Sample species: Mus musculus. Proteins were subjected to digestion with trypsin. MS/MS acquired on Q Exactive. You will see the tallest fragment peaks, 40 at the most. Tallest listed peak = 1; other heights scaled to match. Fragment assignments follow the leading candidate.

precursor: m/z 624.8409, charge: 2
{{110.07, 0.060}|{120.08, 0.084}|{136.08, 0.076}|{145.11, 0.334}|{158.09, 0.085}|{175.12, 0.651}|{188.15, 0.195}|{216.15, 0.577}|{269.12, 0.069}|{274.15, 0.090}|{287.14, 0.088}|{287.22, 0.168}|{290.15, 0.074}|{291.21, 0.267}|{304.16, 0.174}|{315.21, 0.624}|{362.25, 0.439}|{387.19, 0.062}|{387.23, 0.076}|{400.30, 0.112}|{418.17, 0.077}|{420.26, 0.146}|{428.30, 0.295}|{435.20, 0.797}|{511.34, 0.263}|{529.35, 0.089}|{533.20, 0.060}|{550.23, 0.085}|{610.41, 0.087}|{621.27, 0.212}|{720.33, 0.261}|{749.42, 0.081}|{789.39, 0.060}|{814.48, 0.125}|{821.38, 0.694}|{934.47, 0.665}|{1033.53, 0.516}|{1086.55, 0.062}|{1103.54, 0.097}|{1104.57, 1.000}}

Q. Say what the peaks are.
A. 175.12 y1, 304.16 y2, 435.20 y3, 550.23 y4, 621.27 y5, 720.33 y6, 821.38 y7, 934.47 y8, 1033.53 y9, 216.15 b1, 315.21 b2, 428.30 b3, 529.35 b4, 814.48 b7, 158.09 y1-NH3, 287.14 y2-NH3, 418.17 y3-NH3, 533.20 y4-NH3, 511.34 b4-H2O, 610.41 b5-H2O, 188.15 a1, 287.22 a2, 400.30 a3, 387.19 internal-TVAD, 145.11 tag ion

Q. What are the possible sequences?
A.
1. [+144.1021]-AVLTVADMER (0.99)